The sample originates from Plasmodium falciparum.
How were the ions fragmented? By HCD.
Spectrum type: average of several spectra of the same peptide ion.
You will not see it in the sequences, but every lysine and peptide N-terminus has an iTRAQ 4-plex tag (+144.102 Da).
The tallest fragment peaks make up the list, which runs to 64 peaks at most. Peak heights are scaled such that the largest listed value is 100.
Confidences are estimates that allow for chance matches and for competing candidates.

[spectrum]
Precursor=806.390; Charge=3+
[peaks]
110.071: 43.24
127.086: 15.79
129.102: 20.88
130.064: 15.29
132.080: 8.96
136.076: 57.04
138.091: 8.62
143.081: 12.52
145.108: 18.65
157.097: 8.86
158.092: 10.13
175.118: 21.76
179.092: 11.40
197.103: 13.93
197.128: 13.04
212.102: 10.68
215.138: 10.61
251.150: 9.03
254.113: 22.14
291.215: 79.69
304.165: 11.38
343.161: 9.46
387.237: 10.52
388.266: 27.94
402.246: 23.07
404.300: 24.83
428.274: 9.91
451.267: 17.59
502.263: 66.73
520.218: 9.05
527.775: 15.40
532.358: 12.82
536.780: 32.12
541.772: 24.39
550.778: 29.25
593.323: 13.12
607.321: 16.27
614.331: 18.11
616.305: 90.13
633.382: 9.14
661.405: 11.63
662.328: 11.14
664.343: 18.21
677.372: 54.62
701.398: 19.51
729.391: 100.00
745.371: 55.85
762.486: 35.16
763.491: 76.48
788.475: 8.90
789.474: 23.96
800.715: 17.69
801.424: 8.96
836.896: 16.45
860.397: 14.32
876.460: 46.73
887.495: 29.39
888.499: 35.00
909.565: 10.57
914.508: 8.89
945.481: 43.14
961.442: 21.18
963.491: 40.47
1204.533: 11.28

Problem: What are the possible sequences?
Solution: ELDNLFSHLNETDMYYIR
Chance of being right: 0.99

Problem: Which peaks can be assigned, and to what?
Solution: 110.071 (imm. H), 136.076 (imm. Y), 145.108 (cleaved tag), 158.092 (y1-NH3), 175.118 (y1), 251.150 (int(HL)), 343.161 (int(LDN)), 387.237 (b2), 451.267 (y3), 502.263 (b3), 541.772 (b8-H2O(2+)), 550.778 (b8(2+)), 607.321 (b9(2+)), 614.331 (y4), 616.305 (b4), 664.343 (b10(2+)), 701.398 (a5), 729.391 (b5), 745.371 (y5), 800.715 (precursor-NH3(3+)), 836.896 (b13(2+)), 860.397 (y6), 876.460 (b6), 945.481 (b7-H2O), 961.442 (y7), 963.491 (b7), 1204.533 (y9)

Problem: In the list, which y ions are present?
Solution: y1, y3, y4, y5, y6, y7 and y9.

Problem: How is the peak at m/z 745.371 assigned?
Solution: At m/z 745.371 the ion is y5, which denotes the last 5 residues (MYYIR), charge 1+.

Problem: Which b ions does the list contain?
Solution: b2, b3, b4, b5, b6, b7, b8, b9, b10 and b13.